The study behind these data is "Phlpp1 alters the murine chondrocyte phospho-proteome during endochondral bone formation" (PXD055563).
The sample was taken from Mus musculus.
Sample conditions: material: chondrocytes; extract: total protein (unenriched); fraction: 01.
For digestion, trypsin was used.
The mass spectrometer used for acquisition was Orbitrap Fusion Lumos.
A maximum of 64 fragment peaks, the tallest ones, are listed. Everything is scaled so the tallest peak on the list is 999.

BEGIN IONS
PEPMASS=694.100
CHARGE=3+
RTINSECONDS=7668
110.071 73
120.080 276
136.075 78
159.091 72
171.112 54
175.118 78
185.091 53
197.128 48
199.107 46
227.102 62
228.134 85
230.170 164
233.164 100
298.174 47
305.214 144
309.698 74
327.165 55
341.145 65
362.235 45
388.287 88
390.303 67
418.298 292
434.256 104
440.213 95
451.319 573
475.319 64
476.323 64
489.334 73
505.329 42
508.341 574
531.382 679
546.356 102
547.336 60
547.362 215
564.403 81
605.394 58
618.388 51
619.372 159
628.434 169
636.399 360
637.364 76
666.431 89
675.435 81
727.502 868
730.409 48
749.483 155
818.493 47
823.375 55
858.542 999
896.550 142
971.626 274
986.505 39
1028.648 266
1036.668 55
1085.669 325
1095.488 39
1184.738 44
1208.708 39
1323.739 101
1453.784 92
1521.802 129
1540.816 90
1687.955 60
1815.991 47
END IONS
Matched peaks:
- y1+ +K[TMTpro], 451.319
- y2+ +G, 508.341
- y3+ +Q, 636.399
- y4+ +I, 749.483
- y5+ +F, 896.550
- b1+ +[TMTpro]-L, 418.298
- b2+ +I, 531.382
- b3+ +P, 628.434
- b4+ +V, 727.502
- b5+ +M, 858.542
- b6+ +L, 971.626
- b7+ +G, 1028.648
- b8+ +G, 1085.669
- b9+ +V, 1184.738
- y3-H2O+, 618.388
- y3-NH3+, 619.372
- a1+, 390.303
- internal-LG, 171.112
- internal-PV, 197.128
- internal-LGG, 228.134
- imm F, 120.080
- cleaved tag, 305.214
Proposed peptide: [TMTpro]-LIPVMLGGVFIQGK[TMTpro] (confidence 0.99)
Formula: C86[13C]14H168N18[15N]4O22S; Calculated mass: 2079.2775 Da; Share of listed intensity explained: 68%; Cleavages seen: 13 of 13; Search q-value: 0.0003; From protein: Adenosine 3'-phospho 5'-phosphosulfate transporter 2 (Slc35b3, Q922Q5); Protein's organism: Mus musculus; Order not shown by the fragments: none